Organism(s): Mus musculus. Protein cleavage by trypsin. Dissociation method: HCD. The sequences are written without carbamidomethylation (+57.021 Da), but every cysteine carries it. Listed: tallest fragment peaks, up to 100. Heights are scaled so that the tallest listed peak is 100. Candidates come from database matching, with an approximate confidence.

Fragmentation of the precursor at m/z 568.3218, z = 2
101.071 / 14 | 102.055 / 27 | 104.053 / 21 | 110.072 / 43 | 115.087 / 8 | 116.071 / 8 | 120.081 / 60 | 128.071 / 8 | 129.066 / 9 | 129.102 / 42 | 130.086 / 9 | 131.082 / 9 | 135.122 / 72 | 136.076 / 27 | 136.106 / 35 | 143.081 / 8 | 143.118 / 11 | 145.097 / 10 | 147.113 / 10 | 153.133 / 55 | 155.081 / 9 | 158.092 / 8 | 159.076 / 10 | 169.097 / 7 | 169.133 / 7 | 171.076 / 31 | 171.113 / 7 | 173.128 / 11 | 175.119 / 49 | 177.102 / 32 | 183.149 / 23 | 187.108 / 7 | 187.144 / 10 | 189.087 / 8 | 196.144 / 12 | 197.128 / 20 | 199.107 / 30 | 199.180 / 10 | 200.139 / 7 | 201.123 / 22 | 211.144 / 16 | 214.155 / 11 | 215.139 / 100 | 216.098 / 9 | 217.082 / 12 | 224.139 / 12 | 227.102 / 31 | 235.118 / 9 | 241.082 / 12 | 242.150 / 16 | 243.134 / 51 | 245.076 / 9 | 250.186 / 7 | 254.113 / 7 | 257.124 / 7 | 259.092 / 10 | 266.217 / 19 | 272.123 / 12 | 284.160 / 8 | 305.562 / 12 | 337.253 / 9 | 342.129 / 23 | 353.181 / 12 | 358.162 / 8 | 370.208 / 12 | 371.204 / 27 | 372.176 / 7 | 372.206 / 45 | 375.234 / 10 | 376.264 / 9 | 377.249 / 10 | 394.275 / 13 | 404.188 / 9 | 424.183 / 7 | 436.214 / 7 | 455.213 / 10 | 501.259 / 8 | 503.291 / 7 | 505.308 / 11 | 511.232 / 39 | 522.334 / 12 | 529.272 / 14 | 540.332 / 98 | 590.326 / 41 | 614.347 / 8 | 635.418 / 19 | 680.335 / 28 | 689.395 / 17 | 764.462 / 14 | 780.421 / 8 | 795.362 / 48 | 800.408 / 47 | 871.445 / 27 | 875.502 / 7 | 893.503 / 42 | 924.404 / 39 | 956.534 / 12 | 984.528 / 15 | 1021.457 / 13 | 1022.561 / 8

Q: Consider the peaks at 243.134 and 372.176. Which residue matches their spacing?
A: The interval measures 129.042 and matches glutamate (E), residue mass 129.043.

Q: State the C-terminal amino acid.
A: K = lysine.

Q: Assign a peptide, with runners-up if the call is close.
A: LEEELQQLK(+6.02)
Est. probability: 0.90
Next best: none found

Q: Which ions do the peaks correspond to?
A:
mz,ion
101.071,imm. Q
102.055,imm. E
135.122,y1-18
136.106,y1-17
153.133,y1
215.139,a2
243.134,b2
266.217,y2
370.208,internal LQQ
372.176,b3
376.264,y3-18
377.249,y3-17
394.275,y3
505.308,y4-17
522.334,y4
635.418,y5
764.462,y6
893.503,y7

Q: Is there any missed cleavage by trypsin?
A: There are none.

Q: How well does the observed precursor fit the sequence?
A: A theoretical m/z of 568.3187 puts the error at +5.5 ppm.